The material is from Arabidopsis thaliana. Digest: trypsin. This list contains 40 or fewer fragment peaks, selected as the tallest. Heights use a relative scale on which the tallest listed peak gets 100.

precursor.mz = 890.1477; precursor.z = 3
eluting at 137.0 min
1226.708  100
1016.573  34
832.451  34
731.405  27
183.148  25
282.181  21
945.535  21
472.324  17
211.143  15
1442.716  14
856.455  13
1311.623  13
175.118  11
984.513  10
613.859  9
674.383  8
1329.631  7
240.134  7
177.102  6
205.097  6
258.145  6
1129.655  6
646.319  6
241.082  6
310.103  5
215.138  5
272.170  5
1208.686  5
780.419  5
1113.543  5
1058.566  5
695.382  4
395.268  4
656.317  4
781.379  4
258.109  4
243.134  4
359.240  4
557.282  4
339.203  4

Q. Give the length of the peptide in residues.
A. Number of residues: 25.

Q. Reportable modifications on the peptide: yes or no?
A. None.

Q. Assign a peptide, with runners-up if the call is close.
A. GFEKPSPIQEESIPIALTGSDILAR
Probability: 0.99

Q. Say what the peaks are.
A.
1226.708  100 y12
1016.573  34 y10
832.451  34 y8
731.405  27 y7
183.148  25 int(PI-CO)
282.181  21 int(PIA)
945.535  21 y9
472.324  17 y4
211.143  15 int(PI)
1442.716  14 b13
856.455  13 b8
1311.623  13 b12-H2O
175.118  11 y1
984.513  10 b9
613.859  9 y12^2
674.383  8 y6
1329.631  7 b12
240.134  7 int(EK-H2O)
177.102  6 a2
205.097  6 b2
258.145  6 int(EK)
1129.655  6 y11
646.319  6 b6
241.082  6 unassigned
310.103  5 unassigned
215.138  5 int(LT)
272.170  5 unassigned
1208.686  5 unassigned
780.419  5 unassigned
1113.543  5 unassigned
1058.566  5 unassigned
695.382  4 unassigned
395.268  4 int(IPIA)
656.317  4 b12-H2O^2
781.379  4 unassigned
258.109  4 int(QE)
243.134  4 unassigned
359.240  4 y3
557.282  4 b10^2
339.203  4 int(PIQ)

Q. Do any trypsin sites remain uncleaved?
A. It has none.

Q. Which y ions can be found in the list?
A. y1, y3, y4, y6, y7, y8, y9, y10, y11 and y12.

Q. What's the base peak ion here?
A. The signal at m/z 1226.708 is annotated y12: the last 12 residues (PIALTGSDILAR), charge 1+.

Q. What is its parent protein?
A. DEAD-box ATP-dependent RNA helicase 12 (RH12, Q9M2E0), residues 143 to 167; it is shared, with other genes numbering 2.